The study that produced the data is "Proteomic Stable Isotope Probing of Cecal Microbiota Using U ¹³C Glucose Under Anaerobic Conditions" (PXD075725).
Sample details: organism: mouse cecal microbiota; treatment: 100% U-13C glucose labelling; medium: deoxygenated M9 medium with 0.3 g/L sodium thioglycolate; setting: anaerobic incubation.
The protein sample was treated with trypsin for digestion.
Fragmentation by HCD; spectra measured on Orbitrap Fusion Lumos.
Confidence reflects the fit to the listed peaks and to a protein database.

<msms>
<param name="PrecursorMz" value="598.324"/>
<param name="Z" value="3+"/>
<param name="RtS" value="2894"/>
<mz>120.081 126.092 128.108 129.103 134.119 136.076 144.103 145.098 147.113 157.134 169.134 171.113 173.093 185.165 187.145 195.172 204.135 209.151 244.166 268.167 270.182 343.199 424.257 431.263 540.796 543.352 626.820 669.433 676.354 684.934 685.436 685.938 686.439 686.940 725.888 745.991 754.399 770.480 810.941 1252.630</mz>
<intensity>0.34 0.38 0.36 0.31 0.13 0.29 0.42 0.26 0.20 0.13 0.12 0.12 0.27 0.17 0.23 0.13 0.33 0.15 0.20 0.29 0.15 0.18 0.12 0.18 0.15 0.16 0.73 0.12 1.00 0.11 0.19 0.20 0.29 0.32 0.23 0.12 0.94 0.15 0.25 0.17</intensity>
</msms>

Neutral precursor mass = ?
The m/z less the proton mass (1.00728), all multiplied by 3, is 1791.950 Da.

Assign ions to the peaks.
m/z 129.10: y1-H2O
m/z 145.10: a2
m/z 147.11: y1
m/z 171.11: internal IG
m/z 173.09: b2
m/z 204.14: y2
m/z 268.17: b3-H2O
m/z 270.18: internal IGV
m/z 343.20: b4
m/z 424.26: b5-H2O
m/z 431.26: y4
m/z 540.80: y10²⁺
m/z 626.82: y12²⁺
m/z 676.35: y13²⁺
m/z 725.89: y14²⁺
m/z 754.40: y15²⁺
m/z 810.94: y16²⁺
m/z 1252.63: y12

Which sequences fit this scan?
#1 ATIGVVGN[+0.9840]GEHNLVNIGK (confidence 95%)

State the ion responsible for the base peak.
m/z 676.354 = y13²⁺; the last 13 residues (VGNGEHNLVNIGK), charge 2+.

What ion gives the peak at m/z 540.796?
m/z: 540.796 | Ion: y10²⁺ | Description: the last 10 residues (GEHNLVNIGK), charge 2+